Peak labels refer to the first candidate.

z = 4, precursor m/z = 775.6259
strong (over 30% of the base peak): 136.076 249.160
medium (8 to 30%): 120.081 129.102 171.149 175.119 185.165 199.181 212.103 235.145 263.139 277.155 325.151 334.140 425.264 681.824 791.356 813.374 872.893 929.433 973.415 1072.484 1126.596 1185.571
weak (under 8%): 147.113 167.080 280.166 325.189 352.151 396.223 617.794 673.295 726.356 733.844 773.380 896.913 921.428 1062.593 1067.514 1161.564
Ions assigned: immonium Y at 136.076, immonium F at 120.081, y1 at 175.119, b3-H2O at 334.140, y7 at 921.428, y14 2+ at 896.913, b3 at 352.151
Top candidate: STYLVNTPNFVAC(cam)HVQAYLHMYDVTR, tentative
Observed mass: 3098.474 Da

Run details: Digestion enzyme: trypsin. The instrument was Q Exactive HF, and the fragmentation method was HCD.